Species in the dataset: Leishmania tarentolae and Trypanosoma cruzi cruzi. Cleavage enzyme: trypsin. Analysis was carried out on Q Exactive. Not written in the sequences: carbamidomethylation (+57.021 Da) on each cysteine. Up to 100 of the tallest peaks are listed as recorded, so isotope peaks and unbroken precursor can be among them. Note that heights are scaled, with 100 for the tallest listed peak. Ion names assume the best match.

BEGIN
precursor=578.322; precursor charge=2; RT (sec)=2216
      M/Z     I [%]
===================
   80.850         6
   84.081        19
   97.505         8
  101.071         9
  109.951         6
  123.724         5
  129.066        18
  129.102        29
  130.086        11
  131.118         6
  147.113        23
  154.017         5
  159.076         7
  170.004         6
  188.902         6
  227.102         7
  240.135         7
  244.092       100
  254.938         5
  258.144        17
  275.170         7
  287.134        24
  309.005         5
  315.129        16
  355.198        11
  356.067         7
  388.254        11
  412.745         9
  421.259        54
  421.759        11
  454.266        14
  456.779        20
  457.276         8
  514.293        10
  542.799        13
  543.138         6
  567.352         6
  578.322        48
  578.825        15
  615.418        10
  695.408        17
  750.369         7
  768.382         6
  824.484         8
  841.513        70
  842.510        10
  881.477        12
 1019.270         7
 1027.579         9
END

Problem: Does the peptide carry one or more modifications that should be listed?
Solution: No modifications to list.

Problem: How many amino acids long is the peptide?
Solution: Residues: 11.

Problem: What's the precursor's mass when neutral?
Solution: Result 1154.629 Da; calc: (m/z − 1.00728) × 2.

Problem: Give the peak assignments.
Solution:
  147.113 y1
  275.170 y2
  388.254 y3
  615.418 y5
  841.513 y7
  421.259 y7++
  456.779 y8++
  1027.579 y9
  514.293 y9++
  542.799 y10++
  129.066 b2
  244.092 b3
  315.129 b4
  768.382 b8
  881.477 b9
  129.102 y1-H2O
  130.086 y1-NH3
  258.144 y2-NH3
  824.484 y7-NH3
  412.745 y7-NH3++
  750.369 b8-H2O
  101.071 a2
  287.134 a4
  578.322 precursor++
  227.102 PE internal
  355.198 PEK internal
  454.266 PEKV internal
  567.352 PEKVL internal
  695.408 PEKVLQ internal
  84.081 K-NH3 immonium
  421.759 y7++ M+1
  578.825 precursor++ M+1
  842.510 y7 M+1

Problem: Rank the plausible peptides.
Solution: AGDAPEKVLQK [almost certain, 99%]

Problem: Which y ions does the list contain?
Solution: y1, y2, y3, y5, y7, y8, y9 and y10.